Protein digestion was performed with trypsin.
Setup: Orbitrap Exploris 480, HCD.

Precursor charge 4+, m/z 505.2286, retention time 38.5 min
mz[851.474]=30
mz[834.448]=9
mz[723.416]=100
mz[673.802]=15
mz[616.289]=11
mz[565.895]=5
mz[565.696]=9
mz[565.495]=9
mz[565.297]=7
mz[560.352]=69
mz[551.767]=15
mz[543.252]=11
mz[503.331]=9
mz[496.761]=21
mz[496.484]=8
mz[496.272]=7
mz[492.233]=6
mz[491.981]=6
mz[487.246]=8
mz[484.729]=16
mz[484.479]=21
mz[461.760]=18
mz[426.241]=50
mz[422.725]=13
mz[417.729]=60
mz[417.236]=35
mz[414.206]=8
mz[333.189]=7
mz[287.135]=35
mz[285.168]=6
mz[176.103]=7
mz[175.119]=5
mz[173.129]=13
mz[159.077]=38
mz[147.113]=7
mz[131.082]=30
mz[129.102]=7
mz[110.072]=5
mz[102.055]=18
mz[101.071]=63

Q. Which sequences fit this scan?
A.
1. RQEEEDEEEPTRWER (99%)

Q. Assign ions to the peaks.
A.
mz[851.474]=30 none
mz[834.448]=9 none
mz[723.416]=100 none
mz[673.802]=15 y10++
mz[616.289]=11 y9++
mz[565.895]=5 none
mz[565.696]=9 none
mz[565.495]=9 none
mz[565.297]=7 none
mz[560.352]=69 none
mz[551.767]=15 y8++
mz[543.252]=11 b4
mz[503.331]=9 none
mz[496.761]=21 none
mz[496.484]=8 none
mz[496.272]=7 none
mz[492.233]=6 none
mz[491.981]=6 none
mz[487.246]=8 y7++
mz[484.729]=16 none
mz[484.479]=21 none
mz[461.760]=18 none
mz[426.241]=50 none
mz[422.725]=13 y6++
mz[417.729]=60 none
mz[417.236]=35 none
mz[414.206]=8 b3
mz[333.189]=7 none
mz[287.135]=35 y2-NH3
mz[285.168]=6 b2
mz[176.103]=7 none
mz[175.119]=5 y1
mz[173.129]=13 none
mz[159.077]=38 none
mz[147.113]=7 none
mz[131.082]=30 none
mz[129.102]=7 none
mz[110.072]=5 none
mz[102.055]=18 Imm-E
mz[101.071]=63 Imm-Q